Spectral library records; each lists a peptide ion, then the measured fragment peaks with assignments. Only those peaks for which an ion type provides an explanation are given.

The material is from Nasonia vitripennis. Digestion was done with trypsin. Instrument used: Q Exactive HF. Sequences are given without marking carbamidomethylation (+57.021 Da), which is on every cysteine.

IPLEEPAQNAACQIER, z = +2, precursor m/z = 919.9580
175.118 [8][y1] 183.149 [15][a2] 211.143 [22][b2] 259.089 [2][internal EE] 287.133 [2][y2-NH3]
304.159 [4][y2] 324.226 [7][b3] 340.186 [17][internal PLE] 372.173 [2][internal LEE] 417.245 [2][y3]
425.276 [2][a4] 453.269 [15][b4] 469.228 [29][internal PLEE] 545.305 [2][y4] 554.315 [8][a5]
582.313 [26][b5] 629.303 [14][y11 2+] 705.325 [7][y5] 776.363 [9][y6] 847.409 [9][y7]
854.401 [2][y15-H2O 2+] 863.412 [21][y15 2+] 910.953 [2][precursor-H2O 2+] 911.435 [6][precursor-NH3 2+] 961.449 [13][y8]
1089.495 [8][y9] 1160.536 [6][y10] 1240.557 [3][y11-NH3] 1257.596 [100][y11] 1368.612 [2][y12-H2O]
1386.635 [19][y12] 1515.672 [12][y13] 1628.762 [10][y14]
Conf.: very strong

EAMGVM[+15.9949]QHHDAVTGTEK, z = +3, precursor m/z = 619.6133
129.102 [100][y1-H2O] 130.086 [8][y1-NH3] 147.113 [24][y1] 173.092 [46][a2] 183.076 [13][b2-H2O]
201.087 [30][b2] 258.143 [11][y2-H2O] 314.115 [29][b3-H2O] 371.139 [28][b4-H2O] 509.240 [8][y14 3+]
535.269 [11][y5] 552.921 [9][y15 3+] 553.259 [11][y15 3+ M+1] 603.290 [10][y11-NH3 2+] 611.787 [8][y11 2+]
613.947 [10][precursor-NH3 3+] 653.309 [25][y12-CH4SO 2+] 685.317 [50][y12 2+] 763.355 [76][y14 2+] 791.346 [73][b15 2+]
796.882 [13][y15-CH4SO 2+] 820.398 [31][y8] 828.872 [12][y15 2+] 957.463 [28][y9]
Conf.: very strong